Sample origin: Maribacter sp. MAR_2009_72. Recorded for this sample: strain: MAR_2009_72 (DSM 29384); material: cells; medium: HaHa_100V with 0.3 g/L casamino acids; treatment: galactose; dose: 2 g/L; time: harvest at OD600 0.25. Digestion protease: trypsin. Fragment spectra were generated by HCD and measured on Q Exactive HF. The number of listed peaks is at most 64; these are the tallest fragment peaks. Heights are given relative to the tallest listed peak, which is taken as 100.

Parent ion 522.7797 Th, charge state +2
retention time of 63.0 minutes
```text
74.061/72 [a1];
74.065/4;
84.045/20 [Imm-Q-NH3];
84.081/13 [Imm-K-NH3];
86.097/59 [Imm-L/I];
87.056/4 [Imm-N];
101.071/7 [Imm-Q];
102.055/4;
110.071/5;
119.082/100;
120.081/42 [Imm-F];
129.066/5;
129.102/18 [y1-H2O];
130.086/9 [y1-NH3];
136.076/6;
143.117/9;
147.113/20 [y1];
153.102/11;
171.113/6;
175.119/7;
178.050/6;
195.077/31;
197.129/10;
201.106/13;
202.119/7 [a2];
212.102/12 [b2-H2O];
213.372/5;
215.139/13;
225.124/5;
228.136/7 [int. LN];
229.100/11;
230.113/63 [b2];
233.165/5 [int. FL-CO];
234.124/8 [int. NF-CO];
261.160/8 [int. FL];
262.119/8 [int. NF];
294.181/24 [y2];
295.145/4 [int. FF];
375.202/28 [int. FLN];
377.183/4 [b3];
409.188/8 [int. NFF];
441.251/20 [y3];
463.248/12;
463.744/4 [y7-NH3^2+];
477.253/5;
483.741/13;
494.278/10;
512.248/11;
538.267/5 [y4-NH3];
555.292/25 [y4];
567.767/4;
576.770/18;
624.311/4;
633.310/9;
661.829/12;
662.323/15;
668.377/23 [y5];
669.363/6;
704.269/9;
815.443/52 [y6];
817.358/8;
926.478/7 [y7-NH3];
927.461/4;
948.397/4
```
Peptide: TQFLNFFK
Assignment confidence: 0.99
Close rivals: n/a
Calculated monoisotopic mass: 1043.5440 Da; Share of listed intensity explained: 60%; Backbone bonds with an ion: 6 of 7; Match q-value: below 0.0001; Protein: Alanine--tRNA ligase (alaS, A0ABY0U1P8); Order not fixed by the main ion series: T1-Q2